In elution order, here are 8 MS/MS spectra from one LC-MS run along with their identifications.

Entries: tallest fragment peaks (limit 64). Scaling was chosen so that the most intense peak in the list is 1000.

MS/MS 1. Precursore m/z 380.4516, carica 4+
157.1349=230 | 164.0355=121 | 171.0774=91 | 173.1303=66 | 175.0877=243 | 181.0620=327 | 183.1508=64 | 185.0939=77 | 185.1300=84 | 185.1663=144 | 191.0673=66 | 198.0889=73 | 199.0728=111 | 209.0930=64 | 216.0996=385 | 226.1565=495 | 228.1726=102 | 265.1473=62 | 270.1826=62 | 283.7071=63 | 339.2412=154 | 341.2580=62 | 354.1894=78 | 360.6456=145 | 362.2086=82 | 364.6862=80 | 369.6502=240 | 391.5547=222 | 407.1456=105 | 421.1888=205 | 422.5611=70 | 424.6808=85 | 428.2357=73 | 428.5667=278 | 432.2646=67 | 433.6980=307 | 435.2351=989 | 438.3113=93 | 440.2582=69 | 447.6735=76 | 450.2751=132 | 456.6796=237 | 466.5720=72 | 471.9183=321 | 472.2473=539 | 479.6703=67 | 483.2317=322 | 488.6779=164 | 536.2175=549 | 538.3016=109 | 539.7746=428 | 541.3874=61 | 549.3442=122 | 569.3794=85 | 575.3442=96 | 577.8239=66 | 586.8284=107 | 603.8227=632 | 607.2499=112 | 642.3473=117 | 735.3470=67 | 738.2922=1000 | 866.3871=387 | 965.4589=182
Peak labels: 738.2922 y5, 435.2351 y10(3+), 603.8227 y9(2+), 536.2175 y4, 226.1565 int(PK), 539.7746 y8(2+), 866.3871 y6, 216.0996 b2, 483.2317 y7(2+), 433.6980 y6(2+), 369.6502 y5(2+), 421.1888 y3, 965.4589 y7, 339.2412 int(PKI), 360.6456 y5-H2O(2+), 199.0728 b2-NH3, 228.1726 int(VK), 438.3113 int(PKIV), 198.0889 b2-H2O, 341.2580 int(KIV)
Match: SQPKIVKW[+15.9949]DRDM
Confidence in the match: secure, 99%
Also possible: none close
Monoisotopic mass: 1517.7660 Da
Intensity explained: 55%
Species: Homo sapiens

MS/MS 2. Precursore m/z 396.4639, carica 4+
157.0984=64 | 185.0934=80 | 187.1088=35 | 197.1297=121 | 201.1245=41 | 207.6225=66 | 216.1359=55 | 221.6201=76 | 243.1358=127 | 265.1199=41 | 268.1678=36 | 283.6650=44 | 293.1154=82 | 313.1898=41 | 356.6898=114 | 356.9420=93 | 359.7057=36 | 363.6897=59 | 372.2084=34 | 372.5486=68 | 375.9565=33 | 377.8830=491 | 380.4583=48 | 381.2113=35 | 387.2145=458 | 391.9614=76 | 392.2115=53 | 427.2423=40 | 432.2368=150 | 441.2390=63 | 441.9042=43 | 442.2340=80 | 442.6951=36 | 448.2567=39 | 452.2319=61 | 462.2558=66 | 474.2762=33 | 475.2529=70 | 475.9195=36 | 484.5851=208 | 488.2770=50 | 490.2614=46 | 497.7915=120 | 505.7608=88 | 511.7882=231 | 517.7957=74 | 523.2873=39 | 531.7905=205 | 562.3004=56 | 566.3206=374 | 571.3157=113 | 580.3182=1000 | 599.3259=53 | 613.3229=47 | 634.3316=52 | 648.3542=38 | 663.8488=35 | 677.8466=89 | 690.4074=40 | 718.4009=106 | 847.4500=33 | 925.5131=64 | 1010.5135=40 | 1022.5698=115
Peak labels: 580.3182 b10(2+), 387.2145 b10(3+), 511.7882 b9(2+), 484.5851 b12(3+), 243.1358 y2-H2O, 1022.5698 b9, 571.3157 b10-H2O(2+), 718.4009 int(PERVVH), 293.1154 int(YE), 185.0934 b2, 442.2340 b4, 391.9614 parent-H2O(4+), 221.6201 b4(2+), 462.2558 b8(2+), 157.0984 b3(2+), 562.3004 y9-H2O(2+), 216.1359 int(SK), 392.2115 parent-NH3(4+), 313.1898 b3, 265.1199 int(YE-CO), 381.2113 y9(3+)
Match: PSKEPERVVHYEI
Confidence in the match: secure, 99%
Also possible: none close
Monoisotopic mass: 1581.8151 Da
Intensity explained: 48%
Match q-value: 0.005
Species: Homo sapiens

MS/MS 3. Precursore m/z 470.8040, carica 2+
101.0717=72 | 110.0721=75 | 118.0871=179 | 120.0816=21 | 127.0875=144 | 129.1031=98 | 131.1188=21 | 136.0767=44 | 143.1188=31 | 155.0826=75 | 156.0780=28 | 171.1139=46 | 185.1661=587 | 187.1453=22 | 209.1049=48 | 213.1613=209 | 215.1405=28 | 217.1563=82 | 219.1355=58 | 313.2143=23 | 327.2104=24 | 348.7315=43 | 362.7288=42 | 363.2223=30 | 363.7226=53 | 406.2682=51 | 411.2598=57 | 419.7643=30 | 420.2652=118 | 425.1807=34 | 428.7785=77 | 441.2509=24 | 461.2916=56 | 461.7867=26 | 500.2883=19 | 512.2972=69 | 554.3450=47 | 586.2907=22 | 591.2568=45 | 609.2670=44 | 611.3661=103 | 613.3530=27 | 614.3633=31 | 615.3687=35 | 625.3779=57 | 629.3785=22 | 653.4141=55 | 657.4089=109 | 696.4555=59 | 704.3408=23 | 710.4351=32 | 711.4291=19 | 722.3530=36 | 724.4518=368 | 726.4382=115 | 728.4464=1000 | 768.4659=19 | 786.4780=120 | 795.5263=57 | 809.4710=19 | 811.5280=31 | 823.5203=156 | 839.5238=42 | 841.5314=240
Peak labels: 728.4464 y7, 185.1661 a2, 724.4518 b7, 841.5314 y8, 213.1613 b2, 118.0871 y1, 823.5203 b8, 657.4089 y6, 217.1563 y2, 696.4555 a7, 795.5263 a8, 653.4141 b6, 554.3450 b5, 171.1139 int(VA), 362.7288 b7(2+), 143.1188 int(VA-CO), 327.2104 b6(2+)
Match: VLANRVAVV
Confidence in the match: secure, 99%
Also possible: none close
Monoisotopic mass: 939.5866 Da
Intensity explained: 59%
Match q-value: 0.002
Species: Homo sapiens

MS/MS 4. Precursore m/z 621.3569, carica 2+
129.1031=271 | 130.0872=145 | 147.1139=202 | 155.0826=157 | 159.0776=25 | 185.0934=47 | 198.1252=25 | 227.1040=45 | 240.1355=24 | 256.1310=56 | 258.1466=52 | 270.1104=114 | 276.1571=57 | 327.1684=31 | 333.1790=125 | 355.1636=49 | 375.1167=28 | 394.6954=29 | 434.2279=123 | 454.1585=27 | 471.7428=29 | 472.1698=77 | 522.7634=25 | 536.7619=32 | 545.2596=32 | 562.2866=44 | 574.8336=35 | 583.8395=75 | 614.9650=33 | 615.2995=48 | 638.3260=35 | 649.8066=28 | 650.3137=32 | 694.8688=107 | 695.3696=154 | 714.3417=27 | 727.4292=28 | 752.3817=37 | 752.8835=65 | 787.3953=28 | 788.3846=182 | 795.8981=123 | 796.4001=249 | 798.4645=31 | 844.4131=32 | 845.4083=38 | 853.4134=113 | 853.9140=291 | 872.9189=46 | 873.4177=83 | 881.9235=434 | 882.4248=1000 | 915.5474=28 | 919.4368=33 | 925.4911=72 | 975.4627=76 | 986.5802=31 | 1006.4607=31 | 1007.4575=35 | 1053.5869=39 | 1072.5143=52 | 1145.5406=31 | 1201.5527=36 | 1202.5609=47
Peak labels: 583.8395 b13(2+), 925.4911 b11, 256.1310 b3, 185.0934 b2, 1053.5869 b12, 574.8336 b13-H2O(2+), 327.1684 b4, 986.5802 y11, 915.5474 y10
Match: [+42.0106]-AAAAASRGVGAKLG
Confidence in the match: probable, 90%
Also possible: none close
Monoisotopic mass: 1240.6888 Da
Intensity explained: 7%
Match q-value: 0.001
Species: Homo sapiens

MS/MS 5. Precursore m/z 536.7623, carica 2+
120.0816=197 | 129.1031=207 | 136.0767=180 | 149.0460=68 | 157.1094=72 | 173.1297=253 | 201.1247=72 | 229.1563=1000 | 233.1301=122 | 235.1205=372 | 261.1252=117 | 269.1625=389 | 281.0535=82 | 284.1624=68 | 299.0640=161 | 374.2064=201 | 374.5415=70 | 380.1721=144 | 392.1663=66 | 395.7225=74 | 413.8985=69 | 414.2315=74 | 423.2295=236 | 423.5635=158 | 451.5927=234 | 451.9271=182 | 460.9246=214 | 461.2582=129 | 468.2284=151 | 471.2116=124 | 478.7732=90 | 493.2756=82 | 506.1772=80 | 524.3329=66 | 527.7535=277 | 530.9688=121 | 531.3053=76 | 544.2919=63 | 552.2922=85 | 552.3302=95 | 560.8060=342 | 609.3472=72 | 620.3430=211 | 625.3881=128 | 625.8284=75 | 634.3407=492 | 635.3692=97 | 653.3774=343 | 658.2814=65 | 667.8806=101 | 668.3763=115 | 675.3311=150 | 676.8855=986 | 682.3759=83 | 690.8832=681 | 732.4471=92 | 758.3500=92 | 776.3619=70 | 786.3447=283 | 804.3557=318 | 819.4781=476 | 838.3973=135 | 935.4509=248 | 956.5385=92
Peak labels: 269.1625 y2, 235.1205 b2, 804.3557 b6, 786.3447 b6-H2O, 527.7535 parent-H2O(2+), 935.4509 y7, 120.0816 immonium F, 136.0767 immonium Y, 468.2284 y7(2+), 675.3311 y5, 380.1721 b3-H2O, 838.3973 y6, 471.2116 b7(2+), 776.3619 a6, 392.1663 int(PYM), 658.2814 b5-H2O, 544.2919 y4
Match: HPYMFQHI
Confidence in the match: probable, 90%
Also possible: none close
Monoisotopic mass: 1071.4960 Da
Intensity explained: 26%
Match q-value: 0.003

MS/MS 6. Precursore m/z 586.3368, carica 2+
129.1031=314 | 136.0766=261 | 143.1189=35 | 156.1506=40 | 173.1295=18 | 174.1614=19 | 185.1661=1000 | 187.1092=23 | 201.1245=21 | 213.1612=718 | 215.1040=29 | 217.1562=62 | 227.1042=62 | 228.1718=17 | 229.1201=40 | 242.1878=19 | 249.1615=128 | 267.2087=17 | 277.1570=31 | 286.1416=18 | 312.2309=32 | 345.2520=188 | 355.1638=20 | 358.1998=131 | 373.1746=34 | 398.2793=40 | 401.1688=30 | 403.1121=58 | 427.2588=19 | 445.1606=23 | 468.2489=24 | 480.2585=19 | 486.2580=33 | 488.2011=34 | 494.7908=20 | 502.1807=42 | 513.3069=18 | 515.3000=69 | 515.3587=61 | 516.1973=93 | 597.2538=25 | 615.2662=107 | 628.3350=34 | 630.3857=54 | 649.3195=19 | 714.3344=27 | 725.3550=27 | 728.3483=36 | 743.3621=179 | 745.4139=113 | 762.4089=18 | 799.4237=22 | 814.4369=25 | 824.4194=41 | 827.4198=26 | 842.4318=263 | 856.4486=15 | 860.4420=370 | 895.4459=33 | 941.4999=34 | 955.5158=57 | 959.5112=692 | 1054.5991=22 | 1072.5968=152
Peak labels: 185.1661 a2, 213.1612 b2, 959.5112 y9, 860.4420 y8, 842.4318 y8-H2O, 345.2520 y3, 1072.5968 y10, 745.4139 y7, 217.1562 y2, 515.3587 y5, 403.1121 int(DDDG), 955.5158 b9, 630.3857 y6, 398.2793 int(GIKV), 941.4999 y9-H2O, 312.2309 b3, 401.1688 int(DDGI), 215.1040 int(VD), 714.3344 b7, 827.4198 b8, 445.1606 int(VDDD), 187.1092 int(VD-CO), 799.4237 a8, 480.2585 y9(2+), 242.1878 int(IK), 427.2588 b4, 286.1416 int(DGI), 228.1718 int(KV)
Match: VLVDDDGIKVV
Confidence in the match: secure, 99%
Also possible: none close
Monoisotopic mass: 1170.6496 Da
Intensity explained: 67%
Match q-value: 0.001
Species: Homo sapiens

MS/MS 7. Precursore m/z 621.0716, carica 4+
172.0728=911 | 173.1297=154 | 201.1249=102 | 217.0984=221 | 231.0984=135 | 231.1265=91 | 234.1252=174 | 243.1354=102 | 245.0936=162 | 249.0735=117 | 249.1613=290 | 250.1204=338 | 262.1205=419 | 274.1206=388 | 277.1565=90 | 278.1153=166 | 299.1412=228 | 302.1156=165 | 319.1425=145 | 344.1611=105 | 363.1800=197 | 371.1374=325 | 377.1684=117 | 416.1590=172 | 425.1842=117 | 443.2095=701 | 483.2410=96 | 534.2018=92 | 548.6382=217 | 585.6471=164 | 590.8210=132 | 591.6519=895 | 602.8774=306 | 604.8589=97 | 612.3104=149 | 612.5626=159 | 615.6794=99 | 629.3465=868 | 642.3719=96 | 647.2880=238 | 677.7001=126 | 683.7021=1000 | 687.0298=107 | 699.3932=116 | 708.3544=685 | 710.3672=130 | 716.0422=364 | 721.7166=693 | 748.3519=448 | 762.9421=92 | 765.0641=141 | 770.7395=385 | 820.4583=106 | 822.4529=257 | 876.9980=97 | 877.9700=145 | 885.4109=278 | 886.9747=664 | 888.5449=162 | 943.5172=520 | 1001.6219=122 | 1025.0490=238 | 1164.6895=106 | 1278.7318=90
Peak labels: 683.7021 y17(3+), 172.0728 b2, 591.6519 y15(3+), 629.3465 y16(3+), 443.2095 y8(2+), 721.7166 y18(3+), 886.9747 y15(2+), 943.5172 y16(2+), 748.3519 y7, 262.1205 int(NF), 770.7395 y19(3+), 250.1204 y7(3+), 249.1613 int(YI-CO), 885.4109 y8, 822.4529 y14(2+), 1025.0490 y17(2+), 548.6382 y14(3+), 234.1252 int(NF-CO), 416.1590 b4-NH3, 278.1153 int(NY), 302.1156 b3-NH3, 319.1425 b3, 877.9700 y15-H2O(2+), 249.0735 y2, 377.1684 y3, 425.1842 int(FNY), 243.1354 int(IE), 277.1565 int(YI)
Match: GNFNYIEFTRILKHGAKDKDD
Confidence in the match: secure, 99%
Also possible: none close
Monoisotopic mass: 2480.2448 Da
Intensity explained: 63%
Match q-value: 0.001

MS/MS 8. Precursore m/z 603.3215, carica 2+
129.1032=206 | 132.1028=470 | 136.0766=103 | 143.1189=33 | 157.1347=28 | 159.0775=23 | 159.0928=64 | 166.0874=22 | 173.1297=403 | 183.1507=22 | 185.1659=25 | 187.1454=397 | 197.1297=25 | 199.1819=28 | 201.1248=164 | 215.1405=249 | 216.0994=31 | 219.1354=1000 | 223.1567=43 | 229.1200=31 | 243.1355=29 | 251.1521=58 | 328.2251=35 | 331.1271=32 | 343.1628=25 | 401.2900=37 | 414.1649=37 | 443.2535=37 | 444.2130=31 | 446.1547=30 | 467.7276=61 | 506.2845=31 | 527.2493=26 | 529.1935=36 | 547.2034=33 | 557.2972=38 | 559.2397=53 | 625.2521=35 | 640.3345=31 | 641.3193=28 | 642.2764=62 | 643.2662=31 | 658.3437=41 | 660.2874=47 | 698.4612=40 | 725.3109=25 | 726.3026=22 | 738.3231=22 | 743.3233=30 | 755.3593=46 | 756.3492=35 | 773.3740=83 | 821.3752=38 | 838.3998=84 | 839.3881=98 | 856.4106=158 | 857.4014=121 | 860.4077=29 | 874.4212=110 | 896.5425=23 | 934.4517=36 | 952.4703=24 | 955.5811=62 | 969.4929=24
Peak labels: 219.1354 y2, 132.1028 y1, 187.1454 a2, 215.1405 b2, 201.1248 y2-H2O, 856.4106 b8-H2O, 857.4014 b8-NH3, 874.4212 b8, 773.3740 b7, 755.3593 b7-H2O, 658.3437 b6, 557.2972 b5, 443.2535 b4, 756.3492 b7-NH3, 328.2251 b3, 331.1271 int(DNT), 229.1200 int(LD), 640.3345 b6-H2O, 216.0994 int(NT), 444.2130 int(LDNT), 446.1547 int(DNTD), 860.4077 y8-H2O, 641.3193 b6-NH3, 343.1628 int(LDN), 197.1297 b2-H2O, 969.4929 b9-H2O
Match: TLLDNTDTISI
Confidence in the match: secure, 99%
Also possible: none close
Monoisotopic mass: 1204.6187 Da
Intensity explained: 61%
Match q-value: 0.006
Species: Homo sapiens

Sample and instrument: Sampled organism(s): Homo sapiens. The study asks how aberrant SUMOylation shapes the HLA class-I immunopeptidome of lymphoma and other cancer cells. A panel of lymphoma cell lines was profiled by HLA-I ligandomics, and selected lines were treated with the SUMOylation inhibitor subasumstat (TAK-981), IFN-gamma or both. This deposit holds a single HLA class-I ligand run from one untreated panel cell line. The sample: strain: Karpas-1106P; material: cells (cell line); health: primary mediastinal large B-cell lymphoma; extract: HLA class-I bound peptides (W6/32 immunopurification). The peptides went into the measurement without being digested by a protease. Instrument: Q Exactive; fragmentation: HCD.